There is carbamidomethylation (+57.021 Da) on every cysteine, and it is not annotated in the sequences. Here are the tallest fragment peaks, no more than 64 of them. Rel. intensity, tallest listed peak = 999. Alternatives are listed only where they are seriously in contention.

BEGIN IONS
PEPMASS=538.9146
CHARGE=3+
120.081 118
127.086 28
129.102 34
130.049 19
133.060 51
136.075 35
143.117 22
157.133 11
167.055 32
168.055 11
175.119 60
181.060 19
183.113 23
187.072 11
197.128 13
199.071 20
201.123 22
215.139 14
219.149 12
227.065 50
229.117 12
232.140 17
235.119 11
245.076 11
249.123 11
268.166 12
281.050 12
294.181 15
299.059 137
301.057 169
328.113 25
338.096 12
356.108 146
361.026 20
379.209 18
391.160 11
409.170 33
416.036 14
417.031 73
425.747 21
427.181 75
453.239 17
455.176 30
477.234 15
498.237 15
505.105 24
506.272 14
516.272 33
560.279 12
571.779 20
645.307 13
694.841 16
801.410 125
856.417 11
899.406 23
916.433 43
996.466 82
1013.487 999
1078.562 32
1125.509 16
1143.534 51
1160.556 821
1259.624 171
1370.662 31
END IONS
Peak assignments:
| m/z | ion |
|---|---|
| 175.119 | y(1) +R |
| 232.140 | y(2) +G |
| 379.209 | y(3) +F |
| 516.272 | y(4) +H |
| 645.307 | y(5) +E |
| 801.410 | y(6) +R |
| 916.433 | y(7) +D |
| 1013.487 | y(8) +P |
| 1160.556 | y(9) +F |
| 1259.624 | y(10) +V |
| 694.841 | y(11)++ +E |
| 227.065 | b(2) +(-17.03)-QD |
| 356.108 | b(3) +E |
| 455.176 | b(4) +V |
| 899.406 | y(7)-NH3 |
| 996.466 | y(8)-NH3 |
| 498.237 | y(8)-H2O++ |
| 1143.534 | y(9)-NH3 |
| 571.779 | y(9)-H2O++ |
| 1370.662 | y(11)-H2O |
| 338.096 | b(3)-H2O |
| 199.071 | a(2) |
| 328.113 | a(3) |
| 427.181 | a(4) |
| 201.123 | internal-EV-CO |
| 229.117 | internal-EV |
| 245.076 | internal-DE |
| 120.081 | immonium F |
Top hit: (-17.03)-QDEVFPDREHFGR - near certain, 99%
PTMs: cyclisation to pyroglutamate on the N-terminus
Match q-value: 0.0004
Observed mass: 1613.722 Da

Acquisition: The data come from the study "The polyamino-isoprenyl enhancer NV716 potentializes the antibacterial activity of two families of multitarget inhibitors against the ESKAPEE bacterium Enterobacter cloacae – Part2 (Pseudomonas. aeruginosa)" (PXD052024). Organism: Pseudomonas aeruginosa BWHPSA046. The sample: strain: PAO1; material: total cell lysate; extract: streptavidin enrichment of desthiobiotin-clicked proteins. The sample was digested using trypsin. The measurements were made on Q Exactive Plus. Note that fragments of known charge are reported as if singly charged.